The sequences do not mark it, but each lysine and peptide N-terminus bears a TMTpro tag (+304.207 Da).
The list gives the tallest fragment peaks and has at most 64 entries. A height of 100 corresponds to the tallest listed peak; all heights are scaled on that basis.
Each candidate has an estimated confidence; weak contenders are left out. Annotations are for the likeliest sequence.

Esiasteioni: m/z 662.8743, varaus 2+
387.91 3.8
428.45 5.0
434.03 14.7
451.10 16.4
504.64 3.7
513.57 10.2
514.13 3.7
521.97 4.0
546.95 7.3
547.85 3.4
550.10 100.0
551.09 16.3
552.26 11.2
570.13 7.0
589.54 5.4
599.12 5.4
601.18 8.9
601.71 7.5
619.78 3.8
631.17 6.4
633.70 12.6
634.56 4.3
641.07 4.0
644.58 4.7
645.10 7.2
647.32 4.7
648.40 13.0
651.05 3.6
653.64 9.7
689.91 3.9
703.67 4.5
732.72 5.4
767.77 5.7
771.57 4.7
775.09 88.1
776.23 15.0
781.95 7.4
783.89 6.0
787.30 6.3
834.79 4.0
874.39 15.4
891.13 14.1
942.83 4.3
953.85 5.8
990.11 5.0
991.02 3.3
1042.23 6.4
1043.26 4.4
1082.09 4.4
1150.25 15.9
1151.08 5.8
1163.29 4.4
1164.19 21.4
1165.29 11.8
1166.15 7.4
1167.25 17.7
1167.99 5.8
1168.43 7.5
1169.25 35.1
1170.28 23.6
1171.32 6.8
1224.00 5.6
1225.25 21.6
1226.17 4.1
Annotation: b1 434.03, y3 451.10, y4 550.10, y4+i 551.09, p-18^2 653.64, b4 775.09, b4+i 776.23, b5 874.39, y7 891.13, b7 1150.25, b7+i 1151.08
Suggested sequence: ELLDVFER, probability 0.85
PTMs: only the fixed ones
Precursor error: -1.4 ppm
Residues the ladder does not order: L2-D4, F6-E7

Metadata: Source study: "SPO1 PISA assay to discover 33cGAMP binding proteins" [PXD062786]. The sample is from Bacillus phage SPO1. Sample details: material: phage-infected cell lysate; extract: soluble protein after heat treatment (PISA); multiplexed conditions: buffer control, 3′3′-cGAMP 200 µM, 3′3′-cGG 200 µM; heat gradient 48–58 °C. The digesting enzyme was trypsin. Acquired on Orbitrap Eclipse with CID. Fragments were measured at unit resolution, so match them within 0.5 m/z.